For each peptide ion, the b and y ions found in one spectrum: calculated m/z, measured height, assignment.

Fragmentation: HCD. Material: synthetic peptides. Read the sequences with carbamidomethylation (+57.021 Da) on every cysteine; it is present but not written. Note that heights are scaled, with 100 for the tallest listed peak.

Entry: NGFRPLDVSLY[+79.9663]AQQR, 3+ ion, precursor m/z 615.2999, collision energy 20
172.07   4 "b2"
175.12   12 "y1"
303.18   6 "y2"
319.14   3 "b3"
429.70   52 "y6^2+"
431.24   17 "y3"
450.24   24 "b8^2+"
473.21   80 "y7^2+"
475.24   4 "b4"
493.76   29 "b9^2+"
502.27   38 "y4"
522.75   6 "y8^2+"
550.30   11 "b10^2+"
671.81   36 "b11^2+"
685.33   4 "y11^2+"
707.33   4 "b12^2+"
745.30   100 "y5"
763.38   5 "y12^2+"
800.40   27 "b7"
836.91   10 "y13^2+"
858.39   34 "y6"
865.42   6 "y14^2+"
899.47   45 "b8"
945.42   26 "y7"
986.51   36 "b9"
1099.59   5 "b10"

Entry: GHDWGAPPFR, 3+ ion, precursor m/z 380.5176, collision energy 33
175.12   34 "y1"
195.09   19 "b2"
210.12   6 "y3^2+"
258.65   27 "y4^2+"
277.11   1 "b5^2+"
310.11   16 "b3"
322.19   9 "y2"
419.24   100 "y3"
496.19   3 "b4"
516.29   57 "y4"
553.22   22 "b5"
587.33   1 "y5"
624.25   11 "b6"

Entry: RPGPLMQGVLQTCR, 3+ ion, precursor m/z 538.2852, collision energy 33
175.12   18 "y1"
204.62   1 "b4^2+"
254.16   11 "b2"
261.16   5 "b5^2+"
282.63   2 "y4^2+"
311.18   6 "b3"
326.68   8 "b6^2+"
335.15   9 "y2"
339.17   10 "y5^2+"
390.71   11 "b7^2+"
408.24   2 "b4"
419.22   33 "b8^2+"
436.20   41 "y3"
468.76   17 "b9^2+"
521.32   48 "b5"
525.30   3 "b10^2+"
564.26   74 "y4"
652.36   38 "b6"
677.34   100 "y5"
776.41   11 "y6"
780.42   12 "b7"
833.43   45 "y7"
837.44   56 "b8"
936.51   25 "b9"
961.49   11 "y8"
1049.59   3 "b10"
1092.53   1 "y9"

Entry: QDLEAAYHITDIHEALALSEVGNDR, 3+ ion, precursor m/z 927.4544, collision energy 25
175.12   14 "y1"
244.09   7 "b2"
357.18   7 "b3"
461.21   36 "y4"
560.28   29 "y5"
689.32   14 "y6"
705.85   36 "y13^2+"
754.36   36 "b13^2+"
762.39   43 "y14^2+"
776.35   93 "y7"
818.88   50 "b14^2+"
854.40   50 "b15^2+"
870.43   7 "y16^2+"
889.44   93 "y8"
910.94   43 "b16^2+"
946.46   50 "b17^2+"
960.47   100 "y9"
995.50   36 "y18^2+"
1003.00   14 "b18^2+"
1073.56   36 "y10"
1077.03   36 "y19^2+"
1111.04   7 "b20^2+"
1112.55   14 "y20^2+"
1144.60   50 "y11"
1148.07   36 "y21^2+"
1212.59   14 "y22^2+"
1257.57   36 "b11"
1273.64   36 "y12"

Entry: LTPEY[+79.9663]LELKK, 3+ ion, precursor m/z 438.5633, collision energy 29
147.11   13 "y1"
194.65   2 "y3^2+"
215.14   19 "b2"
275.21   7 "y2"
388.29   5 "y3"
437.23   2 "y6^2+"
501.75   3 "y7^2+"
517.33   3 "y4"
550.28   100 "y8^2+"
600.80   4 "y9^2+"
630.42   3 "y5"
684.26   3 "b5"
797.35   3 "b6"
873.45   10 "y6"
1002.49   9 "y7"

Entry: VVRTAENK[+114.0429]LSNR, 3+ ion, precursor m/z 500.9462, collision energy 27
175.12   7 "y1"
199.14   4 "b2"
245.14   2 "y4^2+"
289.16   8 "y2"
328.69   2 "b6^2+"
355.25   4 "b3"
366.21   22 "y5^2+"
376.19   84 "y3"
385.71   2 "b7^2+"
423.23   6 "y6^2+"
489.28   100 "y4"
506.78   36 "b8^2+"
527.33   9 "b5"
563.32   10 "b9^2+"
651.85   23 "y10^2+"
656.37   22 "b6"
701.38   15 "y11^2+"
731.42   9 "y5"
770.42   20 "b7"
845.46   4 "y6"
1012.55   2 "b8"

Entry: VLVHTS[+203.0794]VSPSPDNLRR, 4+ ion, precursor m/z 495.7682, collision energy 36
175.12   45 "y1"
213.16   100 "b2"
279.68   60 "y4^2+"
312.23   3 "b3"
318.84   3 "y8^3+"
331.22   2 "y2"
385.72   22 "y6^2+"
420.73   2 "b6^2+"
429.23   13 "y7^2+"
449.29   19 "b4"
477.58   8 "y11^3+"
477.76   54 "y8^2+"
521.28   44 "y9^2+"
550.33   9 "b5"
558.35   39 "y4"
570.81   24 "y10^2+"
605.82   2 "b10^2+"
715.87   7 "y11^2+"
770.43   9 "y6"
840.45   11 "b6"
857.46   6 "y7"
954.51   11 "y8"
1041.54   8 "y9"
1210.63   4 "b10"